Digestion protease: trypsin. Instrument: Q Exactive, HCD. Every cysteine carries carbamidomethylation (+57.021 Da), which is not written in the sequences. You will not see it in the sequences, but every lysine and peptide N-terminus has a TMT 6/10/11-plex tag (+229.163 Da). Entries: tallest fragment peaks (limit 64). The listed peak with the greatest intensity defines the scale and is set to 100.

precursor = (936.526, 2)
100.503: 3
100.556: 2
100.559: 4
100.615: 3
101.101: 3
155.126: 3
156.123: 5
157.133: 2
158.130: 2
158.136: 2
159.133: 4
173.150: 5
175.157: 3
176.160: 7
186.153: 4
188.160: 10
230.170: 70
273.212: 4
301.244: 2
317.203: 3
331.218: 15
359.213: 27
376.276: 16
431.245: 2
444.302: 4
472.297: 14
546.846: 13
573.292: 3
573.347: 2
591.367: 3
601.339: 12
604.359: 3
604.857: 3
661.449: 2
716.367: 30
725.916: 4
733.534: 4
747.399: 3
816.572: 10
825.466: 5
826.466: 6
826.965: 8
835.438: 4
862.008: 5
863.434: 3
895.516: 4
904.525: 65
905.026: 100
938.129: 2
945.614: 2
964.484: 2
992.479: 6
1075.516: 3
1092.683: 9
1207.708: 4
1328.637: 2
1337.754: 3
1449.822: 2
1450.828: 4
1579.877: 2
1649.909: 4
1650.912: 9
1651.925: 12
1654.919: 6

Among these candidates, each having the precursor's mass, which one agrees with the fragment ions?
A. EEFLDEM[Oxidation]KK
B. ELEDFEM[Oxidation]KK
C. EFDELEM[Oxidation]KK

Choose B, ELEDFEM[Oxidation]KK.

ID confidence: 99%
Fragment matches: y1 376.276, y2 733.534, b1 359.213, b2 472.297, b3 601.339, b4 716.367, b5 863.434, b6 992.479, y3-64 816.572, y4-64 945.614, y5-64 1092.683, y6-64 1207.708, b7-64 1075.516, a1 331.218, a2 444.302, a3 573.347, a5 835.438, a6 964.484, precursor-64^2 904.525, intact tag 230.170, precursor-64^2+i 905.026